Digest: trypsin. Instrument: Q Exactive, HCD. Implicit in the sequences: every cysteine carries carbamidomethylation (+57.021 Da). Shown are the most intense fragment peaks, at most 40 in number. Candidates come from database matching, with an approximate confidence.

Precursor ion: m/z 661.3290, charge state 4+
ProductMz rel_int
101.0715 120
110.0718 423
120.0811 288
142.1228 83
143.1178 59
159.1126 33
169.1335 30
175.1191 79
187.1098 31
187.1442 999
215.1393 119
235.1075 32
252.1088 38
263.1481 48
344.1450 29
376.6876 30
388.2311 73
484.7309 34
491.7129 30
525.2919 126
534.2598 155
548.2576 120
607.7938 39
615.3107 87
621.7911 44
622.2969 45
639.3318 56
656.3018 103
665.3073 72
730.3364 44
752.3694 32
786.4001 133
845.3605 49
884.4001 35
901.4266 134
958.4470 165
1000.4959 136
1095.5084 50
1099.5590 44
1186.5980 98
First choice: TILDDLRTEDHFSVVDFNHNVR, 90%
Modified residues: none | Theoretical neutral mass: 2641.2885 Da | Precursor error: -0.6 ppm
Interpreted peaks: 110.0718: immonium H, 120.0811: immonium F, 159.1126: internal SV-CO, 175.1191: y1, 187.1098: internal SV, 187.1442: a2, 215.1393: b2, 235.1075: internal FS, 252.1088: internal NH, 263.1481: y4++, 344.1450: internal LDD, 388.2311: y3, 525.2919: y4, 607.7938: y20++++, 639.3318: y5, 752.3694: b19+++, 786.4001: y6, 884.4001: y7-NH3, 901.4266: y7, 1000.4959: y8, 1099.5590: y9, 1186.5980: y10